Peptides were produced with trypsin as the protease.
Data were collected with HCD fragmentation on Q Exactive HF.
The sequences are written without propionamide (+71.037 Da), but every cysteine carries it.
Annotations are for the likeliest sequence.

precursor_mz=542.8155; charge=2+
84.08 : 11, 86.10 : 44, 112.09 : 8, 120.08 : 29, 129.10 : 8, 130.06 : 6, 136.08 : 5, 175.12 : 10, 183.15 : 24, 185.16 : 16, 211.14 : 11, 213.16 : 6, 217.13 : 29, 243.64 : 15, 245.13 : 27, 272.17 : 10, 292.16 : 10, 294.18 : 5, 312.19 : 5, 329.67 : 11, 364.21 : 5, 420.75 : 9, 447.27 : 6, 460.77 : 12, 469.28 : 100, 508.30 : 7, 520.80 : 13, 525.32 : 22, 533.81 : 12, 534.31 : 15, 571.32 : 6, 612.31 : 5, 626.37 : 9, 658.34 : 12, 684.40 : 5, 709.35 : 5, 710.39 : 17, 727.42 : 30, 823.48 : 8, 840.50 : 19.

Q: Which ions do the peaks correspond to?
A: 175.12 [y1 +R], 272.17 [y2 +P], 525.32 [y4 +PR], 626.37 [y5 +T], 727.42 [y6 +T], 364.21 [y6^2], 840.50 [y7 +I], 420.75 [y7^2], 469.28 [y8^2 +P], 245.13 [b2 +FP], 508.30 [y4-17], 710.39 [y6-17], 823.48 [y7-17], 460.77 [y8-17^2], 217.13 [a2], 533.81 [precursor-18^2], 534.31 [precursor-17^2], 183.15 [internal-PI-28], 211.14 [internal-PI], 294.18 [internal-PIT-18], 312.19 [internal-PIT], 86.10 [imm L/I], 112.09 [imm R-17], 120.08 [imm F]

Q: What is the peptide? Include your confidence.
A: FPITTPRPR
Reliability: 99%

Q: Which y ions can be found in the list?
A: y1, y2, y4, y5, y6, y7 and y8.

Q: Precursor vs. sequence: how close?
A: Theoretical m/z = 542.8167, thus error = -2.3 ppm.

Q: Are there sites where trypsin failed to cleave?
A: There are none.

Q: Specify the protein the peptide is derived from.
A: Hyaluronan and proteoglycan link protein 2 (HAPLN2, Q9GZV7), residues 302 to 310.